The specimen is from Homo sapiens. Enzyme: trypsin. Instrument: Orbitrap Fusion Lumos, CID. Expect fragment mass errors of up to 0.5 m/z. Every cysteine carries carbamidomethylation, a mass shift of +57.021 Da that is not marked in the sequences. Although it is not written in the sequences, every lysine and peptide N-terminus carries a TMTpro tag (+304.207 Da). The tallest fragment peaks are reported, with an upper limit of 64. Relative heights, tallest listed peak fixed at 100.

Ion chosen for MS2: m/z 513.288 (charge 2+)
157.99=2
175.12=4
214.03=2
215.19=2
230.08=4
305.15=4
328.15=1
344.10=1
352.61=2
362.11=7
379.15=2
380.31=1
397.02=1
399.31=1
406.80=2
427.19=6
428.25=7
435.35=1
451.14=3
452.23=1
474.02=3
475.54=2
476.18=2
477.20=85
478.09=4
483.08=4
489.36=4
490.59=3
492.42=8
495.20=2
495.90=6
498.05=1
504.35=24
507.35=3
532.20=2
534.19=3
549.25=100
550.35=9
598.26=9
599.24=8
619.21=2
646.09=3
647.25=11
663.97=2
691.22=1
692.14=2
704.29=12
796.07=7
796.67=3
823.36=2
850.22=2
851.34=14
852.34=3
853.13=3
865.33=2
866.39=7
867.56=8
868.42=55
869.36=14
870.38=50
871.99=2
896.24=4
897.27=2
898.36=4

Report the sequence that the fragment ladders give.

A precursor at m/z 513.288 with charge 2+ means a neutral mass of 1024.561 Da.

Reading the y ions from the C-terminus, with water plus a proton (19.018) as the start:
y1 175.12: +156.10 = R
y3 379.15: +204.03 = maybe F + G, or G + M(+15.99); order not shown
y5 549.25: +170.10 = maybe A + V, or G + L/I; order not shown
Mass difference, last y ion to MH+: 476.32 = maybe A + T, or D + G, after taking off the terminal +304.21; order not shown

b fragments, read from the N-terminus, starting with one proton (1.007):
b2 477.20: +476.19 = maybe A + T, or D + G, after taking off the terminal +304.21; order not shown
b3 534.19: +56.99 = G
b4 647.25: +113.06 = L/I
b5 704.29: +57.04 = G
b6 851.34: +147.05 = F
Taking water and the last b ion from MH+ leaves 156.22 = R

What the steps support is [gap 476.19]GLGFR; they leave the rest open. I and L are not distinguished.

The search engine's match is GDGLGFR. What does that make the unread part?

The gap of 476.19 is [+304.2071]-GD, calculated 476.256.
Peptide mass: 1024.563 Da (calculated).

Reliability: near certain
Marked peaks: y1 175.12; y2-NH3 305.15; y3 379.15; b2 477.20; b2 isotope 478.09; precursor-H2O^2 504.35; y5-NH3 532.20; b3 534.19; y5 549.25; y5 isotope 550.35; b4 647.25; b5 704.29; b6 851.34; b6 isotope 852.34